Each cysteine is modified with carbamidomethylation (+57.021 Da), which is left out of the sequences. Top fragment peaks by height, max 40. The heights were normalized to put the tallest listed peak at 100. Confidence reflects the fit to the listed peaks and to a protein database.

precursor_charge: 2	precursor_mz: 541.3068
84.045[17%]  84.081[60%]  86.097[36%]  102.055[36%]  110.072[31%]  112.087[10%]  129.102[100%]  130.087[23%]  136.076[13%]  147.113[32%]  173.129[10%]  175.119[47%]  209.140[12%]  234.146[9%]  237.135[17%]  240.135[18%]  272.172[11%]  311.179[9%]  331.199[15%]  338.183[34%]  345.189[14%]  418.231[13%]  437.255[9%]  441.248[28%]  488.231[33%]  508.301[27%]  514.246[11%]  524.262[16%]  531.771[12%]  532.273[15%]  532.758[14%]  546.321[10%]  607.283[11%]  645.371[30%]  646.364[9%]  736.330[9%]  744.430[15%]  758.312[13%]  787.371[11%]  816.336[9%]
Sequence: TVHVHPVHR
Chance of being right: 99%
Mods: none | Formula: C48H76N18O11 | Calculated mass: 1080.5941 Da | Share of listed intensity explained: 25% | Cleavages seen: 5 of 8 | Protein match: WD repeat-containing protein 76 (WDR76, Q9H967) | Species: Homo sapiens | Order taken from the database: T1-V2, P6-H8
Marked peaks: 110.072 [imm(H)]; 112.087 [imm(R-17)]; 173.129 [a2]; 175.119 [y1]; 338.183 [b3]; 437.255 [b4]; 441.248 [y7^2+]; 508.301 [y4]; 744.430 [y6]

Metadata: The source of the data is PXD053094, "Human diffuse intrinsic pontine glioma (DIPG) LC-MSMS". Sample organism: Homo sapiens. Peptides were produced with trypsin as the protease. The peptide ions were fragmented by HCD; the mass spectrometer was Q Exactive HF.